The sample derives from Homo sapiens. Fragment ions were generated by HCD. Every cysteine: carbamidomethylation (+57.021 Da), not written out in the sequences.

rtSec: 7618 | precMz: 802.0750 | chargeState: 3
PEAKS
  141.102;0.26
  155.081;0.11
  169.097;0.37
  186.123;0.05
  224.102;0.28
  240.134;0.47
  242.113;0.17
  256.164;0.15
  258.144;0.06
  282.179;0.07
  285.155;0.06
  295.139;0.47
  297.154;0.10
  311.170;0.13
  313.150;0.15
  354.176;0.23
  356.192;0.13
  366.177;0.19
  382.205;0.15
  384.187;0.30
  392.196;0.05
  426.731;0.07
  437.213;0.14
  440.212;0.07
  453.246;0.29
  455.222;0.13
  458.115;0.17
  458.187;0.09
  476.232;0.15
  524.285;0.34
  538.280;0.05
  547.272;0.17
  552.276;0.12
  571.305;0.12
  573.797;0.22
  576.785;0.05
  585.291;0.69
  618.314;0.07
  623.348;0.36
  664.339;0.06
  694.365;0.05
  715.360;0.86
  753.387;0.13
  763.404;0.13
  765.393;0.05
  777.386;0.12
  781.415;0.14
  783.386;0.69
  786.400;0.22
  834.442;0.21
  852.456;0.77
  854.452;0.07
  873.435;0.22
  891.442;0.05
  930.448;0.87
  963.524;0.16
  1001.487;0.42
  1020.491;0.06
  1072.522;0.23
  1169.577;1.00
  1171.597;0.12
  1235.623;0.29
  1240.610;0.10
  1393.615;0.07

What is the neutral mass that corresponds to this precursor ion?
The value is 2403.203 Da, the product of (m/z − 1.00728) and 3.

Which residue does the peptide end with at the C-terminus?
Lysine [K].

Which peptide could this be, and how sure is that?
  PAGGAVAVSAAPGSAAPAAGSAPAAAEEK (confidence 99%)

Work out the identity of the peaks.
a2 (141.102), int(PG) (155.081), b2 (169.097), int(PGS-H2O) (224.102), int(AAP) (240.134), int(PGS) (242.113), y2-H2O (258.144), int(GGAV) (285.155), int(AAPG) (297.154), int(AAPA) (311.170), int(APGS) (313.150), b5 (354.176), int(PGSAA) (384.187), y9^2+ (437.213), int(PAAAE) (440.212), b6 (453.246), int(PAAGSA) (455.222), y4 (476.232), b7 (524.285), y5 (547.272), y13-NH3^2+ (576.785), y13^2+ (585.291), y6 (618.314), b8 (623.348), y7 (715.360), b10-H2O (763.404), b10 (781.415), y8 (786.400), b11-H2O (834.442), b11 (852.456), y9 (873.435), y21^2+ (891.442), y10 (930.448), y11 (1001.487), y12 (1072.522), y13 (1169.577), b16 (1235.623), y14 (1240.610)